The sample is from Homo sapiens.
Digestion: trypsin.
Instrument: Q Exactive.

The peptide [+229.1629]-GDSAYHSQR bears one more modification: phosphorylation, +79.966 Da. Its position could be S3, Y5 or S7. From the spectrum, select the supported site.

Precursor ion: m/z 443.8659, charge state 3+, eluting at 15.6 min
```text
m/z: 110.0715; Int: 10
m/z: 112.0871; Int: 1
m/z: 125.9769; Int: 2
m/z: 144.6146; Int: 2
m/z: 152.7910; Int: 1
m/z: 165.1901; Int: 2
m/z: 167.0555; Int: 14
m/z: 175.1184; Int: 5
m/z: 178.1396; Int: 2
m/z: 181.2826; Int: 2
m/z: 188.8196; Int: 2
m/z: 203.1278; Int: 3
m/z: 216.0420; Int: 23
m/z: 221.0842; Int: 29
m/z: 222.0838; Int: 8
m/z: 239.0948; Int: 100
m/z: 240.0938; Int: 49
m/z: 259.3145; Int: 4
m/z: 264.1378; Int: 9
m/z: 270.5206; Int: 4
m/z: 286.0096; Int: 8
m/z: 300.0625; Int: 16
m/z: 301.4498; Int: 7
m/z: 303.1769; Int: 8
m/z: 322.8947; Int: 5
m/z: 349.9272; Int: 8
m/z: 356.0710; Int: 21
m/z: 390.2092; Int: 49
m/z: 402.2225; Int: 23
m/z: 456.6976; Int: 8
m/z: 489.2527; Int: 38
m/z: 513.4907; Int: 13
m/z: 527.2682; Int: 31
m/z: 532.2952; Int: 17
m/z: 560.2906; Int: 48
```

For b(3) at 489.2527 and b(4) at 560.2906, Y5 gives a match and placement on S3 gives none. Localization to Y5 is in line with y(4)^2 at 264.1378, y(3) at 390.2092 and y(4) at 527.2682; localization to S7 is not. The modified residue is Y5: [+229.1629]-GDSAY[+79.9663]HSQR.

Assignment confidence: secure
Ions assigned: 110.0715 (H immonium) | 112.0871 (R-NH3 immonium) | 175.1184 (y(1)) | 216.0420 (Y(ph) immonium) | 264.1378 (y(4)^2) | 303.1769 (y(2)) | 390.2092 (y(3)) | 402.2225 (b(2)) | 489.2527 (b(3)) | 527.2682 (y(4)) | 532.2952 (a(4)) | 560.2906 (b(4))